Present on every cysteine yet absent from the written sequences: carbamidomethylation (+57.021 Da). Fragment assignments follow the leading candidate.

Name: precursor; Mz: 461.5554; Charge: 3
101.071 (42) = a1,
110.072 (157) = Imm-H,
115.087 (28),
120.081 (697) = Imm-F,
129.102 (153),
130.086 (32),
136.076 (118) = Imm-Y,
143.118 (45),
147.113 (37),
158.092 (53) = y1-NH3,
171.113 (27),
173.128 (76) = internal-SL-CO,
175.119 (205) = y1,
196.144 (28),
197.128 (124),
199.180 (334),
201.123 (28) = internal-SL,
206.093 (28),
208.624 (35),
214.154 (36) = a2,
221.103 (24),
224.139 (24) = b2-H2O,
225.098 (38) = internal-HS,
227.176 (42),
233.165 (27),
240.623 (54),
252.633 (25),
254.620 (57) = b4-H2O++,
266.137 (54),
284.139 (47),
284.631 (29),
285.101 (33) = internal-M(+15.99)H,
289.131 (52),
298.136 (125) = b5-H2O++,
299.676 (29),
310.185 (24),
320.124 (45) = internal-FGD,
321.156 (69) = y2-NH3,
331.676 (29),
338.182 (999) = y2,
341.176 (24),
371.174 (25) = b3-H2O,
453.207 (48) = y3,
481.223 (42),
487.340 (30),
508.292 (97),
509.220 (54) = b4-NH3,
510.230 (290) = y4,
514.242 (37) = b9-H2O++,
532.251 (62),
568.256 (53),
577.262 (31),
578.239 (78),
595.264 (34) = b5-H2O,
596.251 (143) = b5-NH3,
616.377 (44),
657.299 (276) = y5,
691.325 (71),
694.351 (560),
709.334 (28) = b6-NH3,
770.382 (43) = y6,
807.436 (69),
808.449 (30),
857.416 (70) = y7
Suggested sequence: QLM(+15.99)HSLFGDYR
Confidence: 0.99
Alternatives: n/a
Modifications: oxidation on M3
Calculated monoisotopic mass: 1381.6449 Da
Precursor mass error: -0.4 ppm
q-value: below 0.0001
Organism: Homo sapiens
Residues whose order the peaks leave open: Q1-H4

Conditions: Organism: Homo sapiens. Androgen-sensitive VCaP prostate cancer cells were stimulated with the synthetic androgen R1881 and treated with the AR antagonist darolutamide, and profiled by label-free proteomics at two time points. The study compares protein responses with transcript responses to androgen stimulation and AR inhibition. The sample: strain: VCaP; material: prostate cancer cell line. Peptides were generated by digestion with trypsin. The instrument in this experiment was Q Exactive Plus; ions were fragmented by HCD.